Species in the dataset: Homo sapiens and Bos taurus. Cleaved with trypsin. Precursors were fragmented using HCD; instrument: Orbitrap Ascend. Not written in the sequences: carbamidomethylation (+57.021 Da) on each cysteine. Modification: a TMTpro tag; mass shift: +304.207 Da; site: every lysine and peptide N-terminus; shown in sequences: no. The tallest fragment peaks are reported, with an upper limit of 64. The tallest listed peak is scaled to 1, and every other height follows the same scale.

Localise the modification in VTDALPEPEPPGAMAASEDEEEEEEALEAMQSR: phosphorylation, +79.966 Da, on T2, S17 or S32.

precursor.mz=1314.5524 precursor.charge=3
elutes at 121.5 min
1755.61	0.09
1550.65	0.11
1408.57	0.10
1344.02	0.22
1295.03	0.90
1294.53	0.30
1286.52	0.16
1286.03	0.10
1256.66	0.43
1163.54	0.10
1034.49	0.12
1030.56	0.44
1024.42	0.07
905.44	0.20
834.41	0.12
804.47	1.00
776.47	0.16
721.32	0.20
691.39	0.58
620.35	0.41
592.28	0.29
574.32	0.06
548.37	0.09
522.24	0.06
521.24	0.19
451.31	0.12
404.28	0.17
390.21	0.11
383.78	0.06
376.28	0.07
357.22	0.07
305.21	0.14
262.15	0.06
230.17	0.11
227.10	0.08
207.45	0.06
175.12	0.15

It sits on S17: VTDALPEPEPPGAMAAS[Phospho]EDEEEEEEALEAMQSR. The fragment evidence, b4 at 691.39, b5 at 804.47 and b7 at 1030.56, agrees with S17 but not with T2. Agreement with y5 at 592.28, y6 at 721.32 and y8 at 905.44 is found for S17 but not for S32.

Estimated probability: 90%
Peak annotations:
* 175.12 = y1
* 227.10 = PE internal
* 262.15 = y2
* 305.21 = tag ion
* 376.28 = a1
* 390.21 = y3
* 404.28 = b1
* 521.24 = y4
* 592.28 = y5
* 620.35 = b3
* 691.39 = b4
* 721.32 = y6
* 776.47 = a5
* 804.47 = b5
* 834.41 = y7
* 905.44 = y8
* 1030.56 = b7
* 1034.49 = y9
* 1163.54 = y10
* 1256.66 = b9
* 1294.53 = y24-H3PO4(2+)
* 1295.03 = y24-H3PO4(2+) isotope
* 1550.65 = y13